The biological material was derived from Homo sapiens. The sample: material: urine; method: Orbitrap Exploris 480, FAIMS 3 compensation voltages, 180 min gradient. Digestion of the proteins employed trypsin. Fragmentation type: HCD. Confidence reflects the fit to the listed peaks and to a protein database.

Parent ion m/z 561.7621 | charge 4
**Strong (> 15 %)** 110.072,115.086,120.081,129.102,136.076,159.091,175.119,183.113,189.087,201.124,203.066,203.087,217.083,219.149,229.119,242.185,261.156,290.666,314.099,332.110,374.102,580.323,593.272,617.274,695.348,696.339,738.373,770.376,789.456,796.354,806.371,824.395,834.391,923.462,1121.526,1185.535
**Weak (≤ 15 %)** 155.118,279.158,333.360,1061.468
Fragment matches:
| m/z | ion |
|---|---|
| 129.10 | y1-H2O |
| 136.08 | immonium Y |
| 189.09 | internal SE-CO |
| 201.12 | a2 |
| 203.07 | internal DS |
| 217.08 | internal SE |
| 229.12 | b2 |
| 242.19 | internal LK |
| 261.16 | y2 |
| 290.67 | y4++ |
| 314.10 | internal DSE-H2O |
| 332.11 | internal DSE |
| 580.32 | y4 |
| 593.27 | y9++ |
| 695.35 | y5 |
| 824.40 | y6 |
| 923.46 | y7 |
| 1121.53 | y9-CH4SO |
| 1185.54 | y9 |
Sequence: LDSELKNMQDM[Oxidation]VEDYRNK
ID confidence: fair, 80%
Runners-up: LDSELKNM[Oxidation]QDMVEDYRNK (speculative, 5%)
Too few site-determining ions to place the modification firmly.